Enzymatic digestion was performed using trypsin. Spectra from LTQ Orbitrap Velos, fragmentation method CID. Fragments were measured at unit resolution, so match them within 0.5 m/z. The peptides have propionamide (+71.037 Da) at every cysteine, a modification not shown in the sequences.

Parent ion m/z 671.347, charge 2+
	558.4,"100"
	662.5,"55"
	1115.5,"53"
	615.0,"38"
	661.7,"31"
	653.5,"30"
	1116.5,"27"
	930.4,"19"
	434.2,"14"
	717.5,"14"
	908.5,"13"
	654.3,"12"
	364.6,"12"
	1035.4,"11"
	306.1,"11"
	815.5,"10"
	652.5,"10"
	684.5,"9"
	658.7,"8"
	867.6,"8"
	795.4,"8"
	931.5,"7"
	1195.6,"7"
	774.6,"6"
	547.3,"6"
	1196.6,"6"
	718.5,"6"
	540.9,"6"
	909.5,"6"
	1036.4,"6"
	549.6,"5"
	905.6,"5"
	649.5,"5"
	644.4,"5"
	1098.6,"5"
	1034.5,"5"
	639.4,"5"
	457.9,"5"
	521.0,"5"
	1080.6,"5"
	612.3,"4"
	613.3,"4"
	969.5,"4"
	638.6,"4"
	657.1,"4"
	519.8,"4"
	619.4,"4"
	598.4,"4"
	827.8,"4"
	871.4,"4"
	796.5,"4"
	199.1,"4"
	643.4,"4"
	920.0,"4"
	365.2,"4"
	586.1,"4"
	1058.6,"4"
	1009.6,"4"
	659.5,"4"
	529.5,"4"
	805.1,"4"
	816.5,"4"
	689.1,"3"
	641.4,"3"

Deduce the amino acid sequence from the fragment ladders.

A neutral mass of 1340.679 Da follows from the precursor at m/z 671.347 with charge 2+.

The y ions, taken from the C-terminus, build up from water plus a proton (19.018):
y 434.2: +415.2 = an open gap
y 547.3: +113.1 = L/I
y 684.5: +137.2 = H
y 815.5: +131.0 = M
y 930.4: +114.9 = D
y 1058.6: +128.2 = K/Q
y 1115.5: +56.9 = G
Remaining mass between the last y ion and MH+: 226.2 = maybe E + P, or L/I + L/I; order not shown

b ladder as read from the N-terminus, with a proton (1.007) as the base:
b 795.4: +794.4 = an open gap
b 908.5: +113.1 = L/I
b 1009.6: +101.1 = T
b 1080.6: +71.0 = A
b 1195.6: +115.0 = D
Subtract the last b ion from the whole peptide (MH+, less water): 128.1 = K/Q

Putting the steps together: (226.2 Da)G(K/Q)DMHLTAD(K/Q). This is not a full sequence. L stands for leucine or isoleucine, which have the same mass.

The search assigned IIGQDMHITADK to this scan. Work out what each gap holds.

226.2 = II (calculated 226.168)
Peptide mass: 1340.676 Da (calculated).

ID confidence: 99%
Identified fragments: 434.2 = y4, 547.3 = y5, 558.4 = y10²⁺, 615.0 = y11²⁺, 662.5 = p-H2O²⁺, 684.5 = y6, 795.4 = b7, 796.5 = b7 13C, 815.5 = y7, 816.5 = y7 13C, 908.5 = b8, 909.5 = b8 13C, 930.4 = y8, 931.5 = y8 13C, 1009.6 = b9, 1058.6 = y9, 1080.6 = b10, 1098.6 = y10-NH3, 1115.5 = y10, 1116.5 = y10 13C, 1195.6 = b11, 1196.6 = b11 13C